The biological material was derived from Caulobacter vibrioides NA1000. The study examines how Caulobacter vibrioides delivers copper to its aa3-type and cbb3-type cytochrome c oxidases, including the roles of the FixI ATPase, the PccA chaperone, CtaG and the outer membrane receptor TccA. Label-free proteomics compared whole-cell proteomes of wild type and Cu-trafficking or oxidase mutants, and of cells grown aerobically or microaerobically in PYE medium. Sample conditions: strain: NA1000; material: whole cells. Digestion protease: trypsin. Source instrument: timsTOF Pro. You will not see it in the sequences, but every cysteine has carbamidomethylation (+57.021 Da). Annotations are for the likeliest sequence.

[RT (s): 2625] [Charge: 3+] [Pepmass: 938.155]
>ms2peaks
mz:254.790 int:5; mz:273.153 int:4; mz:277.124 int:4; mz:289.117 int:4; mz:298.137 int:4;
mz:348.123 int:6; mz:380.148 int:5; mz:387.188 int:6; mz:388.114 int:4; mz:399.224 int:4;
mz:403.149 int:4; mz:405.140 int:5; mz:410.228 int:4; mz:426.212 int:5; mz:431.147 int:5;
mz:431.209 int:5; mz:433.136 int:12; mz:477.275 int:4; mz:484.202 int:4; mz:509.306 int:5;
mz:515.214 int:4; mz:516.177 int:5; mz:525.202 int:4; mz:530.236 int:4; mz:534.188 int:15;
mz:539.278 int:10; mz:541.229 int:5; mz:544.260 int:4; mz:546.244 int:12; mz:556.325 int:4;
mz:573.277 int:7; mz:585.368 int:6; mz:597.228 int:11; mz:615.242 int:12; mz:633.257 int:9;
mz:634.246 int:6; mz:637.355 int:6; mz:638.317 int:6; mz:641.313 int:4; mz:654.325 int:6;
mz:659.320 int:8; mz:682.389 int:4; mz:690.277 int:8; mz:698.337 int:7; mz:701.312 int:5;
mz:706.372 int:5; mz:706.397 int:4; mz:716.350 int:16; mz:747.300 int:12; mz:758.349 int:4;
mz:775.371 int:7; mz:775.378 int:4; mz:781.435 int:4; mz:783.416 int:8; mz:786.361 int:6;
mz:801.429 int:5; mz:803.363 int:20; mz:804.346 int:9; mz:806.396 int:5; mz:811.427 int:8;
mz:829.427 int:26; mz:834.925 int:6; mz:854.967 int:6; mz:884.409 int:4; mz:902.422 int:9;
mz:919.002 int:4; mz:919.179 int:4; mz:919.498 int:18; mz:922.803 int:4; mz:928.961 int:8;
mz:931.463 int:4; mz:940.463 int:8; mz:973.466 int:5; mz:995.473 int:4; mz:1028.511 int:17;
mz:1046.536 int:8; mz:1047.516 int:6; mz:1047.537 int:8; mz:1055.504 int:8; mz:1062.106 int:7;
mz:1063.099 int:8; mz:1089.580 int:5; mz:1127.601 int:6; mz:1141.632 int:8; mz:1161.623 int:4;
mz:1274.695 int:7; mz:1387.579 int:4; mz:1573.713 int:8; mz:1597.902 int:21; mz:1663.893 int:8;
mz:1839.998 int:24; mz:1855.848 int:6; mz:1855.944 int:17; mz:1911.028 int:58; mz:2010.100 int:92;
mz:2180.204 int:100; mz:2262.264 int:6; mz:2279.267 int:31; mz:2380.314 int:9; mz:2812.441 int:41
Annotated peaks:
internal-GETV 387.188
internal-DGET 403.149
b4 433.136
y4 477.275
internal-PQVLA 509.306
b5-H2O 516.177
b5 534.188
b6-H2O 615.242
b6 633.257
y12²⁺ 637.355
b7 690.277
a8 775.371
b8 803.363
y16-NH3²⁺ 854.967
b9-H2O 884.409
b9 902.422
b10 973.466
y20²⁺ 1062.106
y10 1089.580
y25-H2O²⁺ 1274.695
y15 1597.902
y17 1839.998
y18 1911.028
y19 2010.100
y21 2180.204
y22-NH3 2262.264
y22 2279.267
y23 2380.314
precursor 2812.441
Proposed peptide: MDGETVGIVANQPQVLAGVLDIDSSRK, probability 90%
Mods: none
Share of listed intensity explained: 53%
Source protein: Propionyl-CoA carboxylase beta chain (CCNA_02054, A0A0H3CB02)
Residues whose order the peaks leave open: M1-E4, N11-Q12, P13-V15, L16-A17, G18-D23, S24-K27